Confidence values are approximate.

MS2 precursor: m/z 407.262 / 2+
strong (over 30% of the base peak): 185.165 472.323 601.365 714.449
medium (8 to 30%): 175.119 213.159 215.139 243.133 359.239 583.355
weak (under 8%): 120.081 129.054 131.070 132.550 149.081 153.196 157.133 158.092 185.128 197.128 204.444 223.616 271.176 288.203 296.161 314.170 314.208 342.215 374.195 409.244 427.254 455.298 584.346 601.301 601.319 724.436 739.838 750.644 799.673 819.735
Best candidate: VLEIAIR (0.99)
Share of listed intensity explained: 93% | Cleavages seen: 6 of 6 | From protein: 3,4-dihydroxy-2-butanone kinase (AXG93_3415s1380, A0A176WEB1) | Species: Marchantia polymorpha | Measured neutral mass: 812.509 Da | Residues the ladder does not order: none
Ion assignments: int IA-CO 157.133; y1-NH3 158.092; y1 175.119; int IA 185.128; a2 185.165; b2 213.159; int LE-CO 215.139; int LE 243.133; y2-NH3 271.176; y2 288.203; int EIA-H2O 296.161; int EIA 314.170; a3 314.208; y3-NH3 342.215; y3 359.239; int LEIA 427.254; y4-NH3 455.298; y4 472.323; y5-H2O 583.355; y5 601.365; y6 714.449

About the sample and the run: The biological material was derived from Marchantia polymorpha. The peptides come from proteins digested with trypsin. The spectra come from Orbitrap Exploris 480, and fragmentation was by HCD.